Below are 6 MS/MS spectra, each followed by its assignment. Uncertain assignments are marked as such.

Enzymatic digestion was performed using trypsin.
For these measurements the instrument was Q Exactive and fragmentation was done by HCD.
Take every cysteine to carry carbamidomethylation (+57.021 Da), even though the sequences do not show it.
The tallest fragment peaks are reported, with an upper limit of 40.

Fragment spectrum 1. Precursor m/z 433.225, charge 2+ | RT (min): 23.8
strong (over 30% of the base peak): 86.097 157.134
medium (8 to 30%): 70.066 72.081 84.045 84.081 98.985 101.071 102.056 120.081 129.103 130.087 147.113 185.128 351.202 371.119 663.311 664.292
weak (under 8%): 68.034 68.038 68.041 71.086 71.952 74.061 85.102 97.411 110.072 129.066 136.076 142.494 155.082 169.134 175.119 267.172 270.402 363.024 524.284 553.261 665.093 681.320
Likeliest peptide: AIQSDGFK (moderate, 70%)
Marked peaks:
147.113	y(1)
351.202	y(3)
553.261	y(5)
681.320	y(6)
185.128	b(2)
129.103	y(1)-H2O
130.087	y(1)-NH3
663.311	y(6)-H2O
664.292	y(6)-NH3
157.134	a(2)
84.045	immonium Q-NH3
84.081	immonium K-NH3
86.097	immonium L/I
101.071	immonium Q
120.081	immonium F

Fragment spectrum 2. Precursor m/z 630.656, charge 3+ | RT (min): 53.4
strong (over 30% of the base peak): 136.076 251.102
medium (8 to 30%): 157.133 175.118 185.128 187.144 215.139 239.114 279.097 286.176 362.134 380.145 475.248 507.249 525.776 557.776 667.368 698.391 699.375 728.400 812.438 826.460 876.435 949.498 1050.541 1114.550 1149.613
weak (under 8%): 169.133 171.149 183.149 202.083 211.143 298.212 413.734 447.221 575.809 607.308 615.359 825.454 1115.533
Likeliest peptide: DYTIALVTHNM(ox)QQAIR (very high, 99%)
Marked peaks:
175.118	y(1)
615.359	y(5)
876.435	y(7)
507.249	y(8)++
1114.550	y(9)
557.776	y(9)++
607.308	y(10)++
699.375	y(12)++
279.097	b(2)
380.145	b(3)
698.391	y(6)-CH4SO
812.438	y(7)-CH4SO
949.498	y(8)-CH4SO
475.248	y(8)-CH4SO++
1050.541	y(9)-CH4SO
525.776	y(9)-CH4SO++
1149.613	y(10)-CH4SO
667.368	y(12)-CH4SO++
362.134	b(3)-H2O
251.102	a(2)
157.133	int(IA-CO)
185.128	int(IA)
187.144	int(TI-CO)
215.139	int(TI)
239.114	int(TH)
286.176	int(TIA)
298.212	int(IAL)
136.076	immonium Y

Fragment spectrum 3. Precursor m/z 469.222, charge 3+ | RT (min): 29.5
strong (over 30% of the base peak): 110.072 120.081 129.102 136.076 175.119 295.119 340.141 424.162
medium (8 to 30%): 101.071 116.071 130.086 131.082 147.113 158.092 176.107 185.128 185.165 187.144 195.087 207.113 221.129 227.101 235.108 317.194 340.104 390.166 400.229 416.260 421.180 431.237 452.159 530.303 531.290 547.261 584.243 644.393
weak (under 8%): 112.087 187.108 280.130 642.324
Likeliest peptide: GHPEYYQDVAAR (high, 95%)
Marked peaks:
175.119	y(1)
317.194	y(3)
416.260	y(4)
531.290	y(5)
195.087	b(2)
421.180	b(4)
584.243	b(5)
158.092	y(1)-NH3
642.324	y(6)-NH3
390.166	int(PEY)
101.071	immonium Q
110.072	immonium H
112.087	immonium R-NH3
136.076	immonium Y

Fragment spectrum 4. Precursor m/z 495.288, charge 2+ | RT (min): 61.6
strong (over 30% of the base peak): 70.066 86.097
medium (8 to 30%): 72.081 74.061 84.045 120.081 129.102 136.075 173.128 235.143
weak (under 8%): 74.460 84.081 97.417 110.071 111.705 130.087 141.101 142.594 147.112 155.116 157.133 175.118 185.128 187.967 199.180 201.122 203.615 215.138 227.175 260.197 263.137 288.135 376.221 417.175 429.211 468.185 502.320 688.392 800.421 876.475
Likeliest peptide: LSTWELLK (high, 90%)
Marked peaks:
147.112	y(1)
260.197	y(2)
502.320	y(4)
688.392	y(5)
876.475	y(7)
201.122	b(2)
129.102	y(1)-H2O
130.087	y(1)-NH3
173.128	a(2)
417.175	int(TWE)
429.211	int(WEL)
74.061	immonium T
84.045	immonium E-H2O
84.081	immonium K-NH3
86.097	immonium L/I

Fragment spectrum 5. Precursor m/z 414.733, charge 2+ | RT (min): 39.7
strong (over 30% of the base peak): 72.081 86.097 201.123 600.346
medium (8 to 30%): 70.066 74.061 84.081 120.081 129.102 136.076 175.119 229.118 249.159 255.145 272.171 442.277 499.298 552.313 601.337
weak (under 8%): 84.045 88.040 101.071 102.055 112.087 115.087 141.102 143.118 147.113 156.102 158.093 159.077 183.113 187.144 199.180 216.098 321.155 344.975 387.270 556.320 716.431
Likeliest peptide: DITGGLPR (high, 85%)
Marked peaks:
175.119	y(1)
272.171	y(2)
442.277	y(4)
499.298	y(5)
600.346	y(6)
229.118	b(2)
158.093	y(1)-NH3
255.145	y(2)-NH3
88.040	a(1)
201.123	a(2)
159.077	int(TG)
216.098	int(TGG)
70.066	immonium P
74.061	immonium T
86.097	immonium L/I
112.087	immonium R-NH3

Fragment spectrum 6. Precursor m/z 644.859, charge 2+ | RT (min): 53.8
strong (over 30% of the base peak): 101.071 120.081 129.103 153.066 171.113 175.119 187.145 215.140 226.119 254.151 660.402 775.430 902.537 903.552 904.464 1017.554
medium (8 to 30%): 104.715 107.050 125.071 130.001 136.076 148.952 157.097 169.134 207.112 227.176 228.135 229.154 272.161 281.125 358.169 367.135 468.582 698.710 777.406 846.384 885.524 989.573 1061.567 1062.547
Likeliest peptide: IGTLEDSTLIAR (very high, 98%)
Marked peaks:
175.119	y(1)
660.402	y(6)
775.430	y(7)
904.464	y(8)
1017.554	y(9)
171.113	b(2)
272.161	b(3)
254.151	b(3)-H2O